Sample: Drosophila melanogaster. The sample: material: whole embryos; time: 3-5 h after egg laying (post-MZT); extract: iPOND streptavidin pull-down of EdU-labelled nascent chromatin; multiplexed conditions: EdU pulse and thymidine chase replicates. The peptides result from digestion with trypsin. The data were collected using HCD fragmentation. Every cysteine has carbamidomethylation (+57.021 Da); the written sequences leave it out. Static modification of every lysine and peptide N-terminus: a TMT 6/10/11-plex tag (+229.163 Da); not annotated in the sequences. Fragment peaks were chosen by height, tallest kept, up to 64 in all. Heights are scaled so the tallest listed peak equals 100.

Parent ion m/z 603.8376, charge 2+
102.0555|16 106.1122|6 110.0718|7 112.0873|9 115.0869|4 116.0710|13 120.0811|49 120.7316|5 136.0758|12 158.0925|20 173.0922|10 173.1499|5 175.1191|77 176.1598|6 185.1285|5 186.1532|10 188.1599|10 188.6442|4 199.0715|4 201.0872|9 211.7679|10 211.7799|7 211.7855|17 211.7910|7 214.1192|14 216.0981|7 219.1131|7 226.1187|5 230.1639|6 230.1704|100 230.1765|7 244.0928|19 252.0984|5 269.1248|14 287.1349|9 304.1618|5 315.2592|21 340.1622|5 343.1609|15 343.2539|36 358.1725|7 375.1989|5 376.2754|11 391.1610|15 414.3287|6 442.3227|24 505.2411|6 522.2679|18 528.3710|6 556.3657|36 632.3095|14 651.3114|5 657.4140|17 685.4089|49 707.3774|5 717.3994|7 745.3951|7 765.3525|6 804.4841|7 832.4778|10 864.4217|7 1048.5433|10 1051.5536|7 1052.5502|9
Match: LVNEFAER - 99%
Monoisotopic mass: 1205.6607 Da
Error: -0.1 ppm
From protein: TIM2 protein (timeout, Q9NAX2)
Measured neutral mass: 1205.661 Da
Assigned peaks: 102.0555 imm. E | 112.0873 imm. R-17 | 120.0811 imm. F | 158.0925 y1-17 | 173.0922 int. AE-28 | 175.1191 y1 | 201.0872 int. AE | 214.1192 int. VN | 216.0981 int. NE-28 | 219.1131 int. FA | 230.1704 tag ion | 244.0928 int. NE | 287.1349 y2-17 | 304.1618 y2 | 315.2592 a1 | 343.1609 int. VNE | 343.2539 b1 | 358.1725 y3-17 | 375.1989 y3 | 391.1610 int. NEF | 414.3287 a2 | 442.3227 b2 | 505.2411 y4-17 | 522.2679 y4 | 528.3710 a3 | 556.3657 b3 | 651.3114 y5 | 657.4140 a4 | 685.4089 b4 | 765.3525 y6 | 804.4841 a5 | 832.4778 b5 | 864.4217 y7